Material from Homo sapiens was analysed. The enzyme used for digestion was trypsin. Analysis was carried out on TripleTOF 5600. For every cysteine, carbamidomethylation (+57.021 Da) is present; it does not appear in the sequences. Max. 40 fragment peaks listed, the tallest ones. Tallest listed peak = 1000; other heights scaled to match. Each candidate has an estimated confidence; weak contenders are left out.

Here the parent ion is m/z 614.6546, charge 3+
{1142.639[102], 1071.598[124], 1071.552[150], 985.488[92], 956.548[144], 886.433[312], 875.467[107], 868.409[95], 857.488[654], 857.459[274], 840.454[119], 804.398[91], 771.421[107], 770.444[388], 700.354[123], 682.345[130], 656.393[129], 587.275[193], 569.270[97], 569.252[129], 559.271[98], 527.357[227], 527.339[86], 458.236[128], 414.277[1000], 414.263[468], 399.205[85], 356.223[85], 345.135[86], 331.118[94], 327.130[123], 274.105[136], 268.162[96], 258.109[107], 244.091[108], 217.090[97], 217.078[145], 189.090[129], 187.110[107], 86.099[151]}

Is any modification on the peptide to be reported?
Modifications to report: none.

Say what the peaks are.
414.28 y4 | 527.36 y5 | 656.39 y6 | 770.44 y7 | 857.46 y8 | 956.55 y9 | 1071.55 y10 | 217.08 b2 | 274.11 b3 | 345.14 b4 | 587.28 b6 | 700.35 b7 | 886.43 b9 | 985.49 b10 | 840.45 y8-NH3 | 327.13 b4-H2O | 569.25 b6-H2O | 682.35 b7-H2O | 868.41 b9-H2O | 189.09 a2 | 559.27 a6 | 187.11 int. VS | 258.11 int. EGA | 86.10 imm L/I

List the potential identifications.
SEGALELADVSNELPGLK - 0.99

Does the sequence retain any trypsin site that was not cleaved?
No missed cleavages.

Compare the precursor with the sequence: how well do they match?
Error +0.1 ppm vs. calculated m/z 614.6546.